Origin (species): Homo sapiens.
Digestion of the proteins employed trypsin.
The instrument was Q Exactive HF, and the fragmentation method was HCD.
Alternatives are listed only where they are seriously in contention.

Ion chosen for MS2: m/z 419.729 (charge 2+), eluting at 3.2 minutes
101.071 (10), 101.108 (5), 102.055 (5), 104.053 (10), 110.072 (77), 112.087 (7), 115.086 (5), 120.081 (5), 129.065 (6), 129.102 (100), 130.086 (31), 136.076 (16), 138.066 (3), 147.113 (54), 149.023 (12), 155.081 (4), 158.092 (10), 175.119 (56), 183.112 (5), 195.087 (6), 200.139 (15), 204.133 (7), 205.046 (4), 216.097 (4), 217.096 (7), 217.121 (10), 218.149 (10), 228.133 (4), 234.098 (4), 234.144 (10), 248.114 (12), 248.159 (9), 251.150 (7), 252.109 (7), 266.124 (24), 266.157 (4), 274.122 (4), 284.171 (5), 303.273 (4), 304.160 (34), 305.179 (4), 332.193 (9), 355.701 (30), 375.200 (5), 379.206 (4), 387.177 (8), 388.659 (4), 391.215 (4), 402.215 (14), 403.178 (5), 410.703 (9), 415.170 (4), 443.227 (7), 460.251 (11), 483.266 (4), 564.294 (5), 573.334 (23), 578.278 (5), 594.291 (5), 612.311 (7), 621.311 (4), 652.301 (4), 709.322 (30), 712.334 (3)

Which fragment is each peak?
101.071 (a2); 101.108 (immonium K); 110.072 (immonium H); 129.065 (b2); 129.102 (y1-H2O); 130.086 (y1-NH3); 147.113 (y1); 200.139 (y2-H2O); 218.149 (y2); 248.114 (b3-H2O); 266.124 (b3); 332.193 (y4); 355.701 (y7++); 379.206 (b4); 391.215 (y8++); 443.227 (y5-NH3); 460.251 (y5); 564.294 (b6); 573.334 (y6); 621.311 (b7)

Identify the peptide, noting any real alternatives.
GAHLQGGAK
Conf.: 0.99

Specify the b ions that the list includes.
b2, b3, b4, b6 and b7.

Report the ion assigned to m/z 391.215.
The peak at m/z 391.215 is y8++: the last 8 residues (AHLQGGAK), charge 2+.

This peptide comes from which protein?
Glyceraldehyde-3-phosphate dehydrogenase (GAPDH, P04406), residues 109 to 117.

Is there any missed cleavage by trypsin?
Count: 0.